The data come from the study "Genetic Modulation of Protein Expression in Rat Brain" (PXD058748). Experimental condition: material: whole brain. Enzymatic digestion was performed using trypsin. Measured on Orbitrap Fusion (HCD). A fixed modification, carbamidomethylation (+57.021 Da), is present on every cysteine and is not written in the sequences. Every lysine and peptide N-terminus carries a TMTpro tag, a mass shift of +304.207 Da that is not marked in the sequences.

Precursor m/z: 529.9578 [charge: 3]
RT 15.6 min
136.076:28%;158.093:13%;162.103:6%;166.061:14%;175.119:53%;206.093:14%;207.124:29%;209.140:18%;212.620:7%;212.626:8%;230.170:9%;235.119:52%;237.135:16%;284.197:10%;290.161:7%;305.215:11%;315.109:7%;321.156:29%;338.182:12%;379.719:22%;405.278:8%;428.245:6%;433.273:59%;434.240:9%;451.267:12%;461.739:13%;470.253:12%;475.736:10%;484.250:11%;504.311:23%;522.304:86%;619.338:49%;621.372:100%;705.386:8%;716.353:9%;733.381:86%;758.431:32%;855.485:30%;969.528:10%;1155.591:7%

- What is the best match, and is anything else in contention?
  1) QADNPHVALYR [99%]

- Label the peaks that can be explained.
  [(136.076, "Imm-Y"), (158.093, "y1-NH3+"), (175.119, "y1+"), (207.124, "int. PH-CO"), (209.140, "int. HV-CO"), (235.119, "int. PH"), (237.135, "int. HV"), (284.197, "int. VAL"), (305.215, "cleaved tag"), (321.156, "y2-NH3+"), (338.182, "y2+"), (379.719, "y6++"), (405.278, "a1+"), (428.245, "y7++"), (433.273, "b1+"), (434.240, "y3-NH3+"), (451.267, "y3+"), (475.736, "b6-NH3++"), (484.250, "b6++"), (504.311, "b2+"), (522.304, "y4+"), (619.338, "b3+"), (621.372, "y5+"), (705.386, "a4+"), (716.353, "b4-NH3+"), (733.381, "b4+"), (758.431, "y6+"), (855.485, "y7+"), (969.528, "y8+"), (1155.591, "y10+")]

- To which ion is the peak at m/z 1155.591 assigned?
  The m/z 1155.591 peak is y10+, meaning the last 10 residues (ADNPHVALYR), charge 1+.

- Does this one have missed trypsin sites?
  None present.